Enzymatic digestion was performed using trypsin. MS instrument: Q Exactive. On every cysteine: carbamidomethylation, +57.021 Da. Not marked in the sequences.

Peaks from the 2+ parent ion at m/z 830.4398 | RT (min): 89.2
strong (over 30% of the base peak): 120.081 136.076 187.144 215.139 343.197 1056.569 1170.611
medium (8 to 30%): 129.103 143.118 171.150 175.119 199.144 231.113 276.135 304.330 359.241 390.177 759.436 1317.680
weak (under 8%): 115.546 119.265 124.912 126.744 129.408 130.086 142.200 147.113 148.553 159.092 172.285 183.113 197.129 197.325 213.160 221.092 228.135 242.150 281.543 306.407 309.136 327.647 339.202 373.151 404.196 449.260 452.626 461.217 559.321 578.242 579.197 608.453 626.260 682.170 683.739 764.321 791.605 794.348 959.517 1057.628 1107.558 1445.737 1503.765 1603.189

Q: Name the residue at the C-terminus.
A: R (arginine).

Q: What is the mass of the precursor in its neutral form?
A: (m/z − 1.00728) × 2 = 1658.865 Da.

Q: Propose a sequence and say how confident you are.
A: TIQFNPEATVAEALR
Conf.: almost certain, 99%

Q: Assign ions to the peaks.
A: 120.08 immonium F, 175.12 y1, 187.14 a2, 197.13 b2-H2O, 215.14 b2, 242.15 internal IQ, 276.14 internal QF, 343.20 b3, 359.24 y3, 390.18 internal QFN, 559.32 y5, 759.44 y7, 959.52 y9, 1056.57 y10, 1170.61 y11, 1317.68 y12, 1445.74 y13

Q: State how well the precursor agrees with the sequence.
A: Theoretical m/z 830.4387; mass error +1.4 ppm.

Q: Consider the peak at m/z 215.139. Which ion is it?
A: That's b2 at m/z 215.139, in other words the first 2 residues (TI), charge 1+.